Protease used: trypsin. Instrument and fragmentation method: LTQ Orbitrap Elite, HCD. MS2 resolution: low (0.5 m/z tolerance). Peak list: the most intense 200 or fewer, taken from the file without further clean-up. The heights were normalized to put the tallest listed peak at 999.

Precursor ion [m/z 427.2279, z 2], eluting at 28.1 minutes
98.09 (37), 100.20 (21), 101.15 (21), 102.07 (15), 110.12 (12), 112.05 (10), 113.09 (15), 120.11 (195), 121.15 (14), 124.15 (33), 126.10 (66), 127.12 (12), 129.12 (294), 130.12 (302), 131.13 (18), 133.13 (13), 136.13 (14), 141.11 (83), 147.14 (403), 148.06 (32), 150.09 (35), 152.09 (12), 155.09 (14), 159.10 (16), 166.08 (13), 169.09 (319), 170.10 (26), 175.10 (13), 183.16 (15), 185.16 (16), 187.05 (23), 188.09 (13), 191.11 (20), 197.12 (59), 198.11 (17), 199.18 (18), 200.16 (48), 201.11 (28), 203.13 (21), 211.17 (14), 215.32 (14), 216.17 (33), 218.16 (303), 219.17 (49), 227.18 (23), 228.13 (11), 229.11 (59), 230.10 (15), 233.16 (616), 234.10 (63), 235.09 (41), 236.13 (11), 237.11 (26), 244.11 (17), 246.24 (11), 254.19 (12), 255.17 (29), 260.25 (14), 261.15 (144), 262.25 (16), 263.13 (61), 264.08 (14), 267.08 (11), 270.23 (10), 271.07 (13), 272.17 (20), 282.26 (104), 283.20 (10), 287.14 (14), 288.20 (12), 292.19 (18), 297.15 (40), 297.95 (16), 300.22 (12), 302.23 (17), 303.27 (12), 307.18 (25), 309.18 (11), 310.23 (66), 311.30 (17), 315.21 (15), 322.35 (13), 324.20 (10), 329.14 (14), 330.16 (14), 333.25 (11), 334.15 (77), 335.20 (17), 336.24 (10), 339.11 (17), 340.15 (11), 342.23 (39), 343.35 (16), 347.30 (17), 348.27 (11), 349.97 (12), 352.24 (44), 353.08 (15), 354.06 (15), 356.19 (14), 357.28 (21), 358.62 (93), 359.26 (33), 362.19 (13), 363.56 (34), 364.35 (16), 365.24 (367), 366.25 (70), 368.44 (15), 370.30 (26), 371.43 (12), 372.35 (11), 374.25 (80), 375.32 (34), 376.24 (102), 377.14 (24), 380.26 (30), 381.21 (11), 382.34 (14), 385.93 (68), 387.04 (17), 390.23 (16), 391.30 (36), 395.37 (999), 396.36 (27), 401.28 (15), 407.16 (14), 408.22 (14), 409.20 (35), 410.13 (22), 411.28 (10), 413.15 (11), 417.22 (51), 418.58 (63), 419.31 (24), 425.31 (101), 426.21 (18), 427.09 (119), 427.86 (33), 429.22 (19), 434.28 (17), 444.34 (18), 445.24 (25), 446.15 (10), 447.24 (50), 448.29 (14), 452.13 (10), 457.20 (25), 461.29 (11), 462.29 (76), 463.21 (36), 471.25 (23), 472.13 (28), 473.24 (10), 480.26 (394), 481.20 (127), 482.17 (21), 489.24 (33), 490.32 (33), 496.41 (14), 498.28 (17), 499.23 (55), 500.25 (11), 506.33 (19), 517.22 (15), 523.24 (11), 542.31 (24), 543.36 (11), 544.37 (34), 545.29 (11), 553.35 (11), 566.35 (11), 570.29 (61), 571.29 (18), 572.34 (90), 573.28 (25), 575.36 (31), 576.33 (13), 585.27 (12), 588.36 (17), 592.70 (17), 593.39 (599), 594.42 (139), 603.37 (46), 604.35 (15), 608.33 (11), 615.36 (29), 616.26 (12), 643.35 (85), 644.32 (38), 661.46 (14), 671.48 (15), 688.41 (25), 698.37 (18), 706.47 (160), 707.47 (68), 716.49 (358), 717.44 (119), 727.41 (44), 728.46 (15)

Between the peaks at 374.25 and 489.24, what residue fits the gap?
Here the gap is 114.99, a match for aspartate (D) with its residue mass of 115.03.

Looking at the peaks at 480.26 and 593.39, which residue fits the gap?
A residue mass of 113.08, that of leucine or isoleucine (L/I), matches the observed gap of 113.13.

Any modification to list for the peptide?
Yes. Modification entry: oxidation on M1.

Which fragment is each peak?
147.14	y1 +K
218.16	y2 +A
365.24	y3 +F
480.26	y4 +D
593.39	y5 +I
706.47	y6 +L
261.15	b2 +M(ox)L
374.25	b3 +I
489.24	b4 +D
129.12	y1-H2O
130.12	y1-NH3
200.16	y2-H2O
462.29	y4-H2O
575.36	y5-H2O
688.41	y6-H2O
471.25	b4-H2O
233.16	a2
366.25	y3+i
481.20	y4+i
576.33	y5-H2O+i
594.42	y5+i

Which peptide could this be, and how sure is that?
M(ox)LIDFAK
Confidence in the match: 99%

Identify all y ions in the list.
y1, y2, y3, y4, y5 and y6.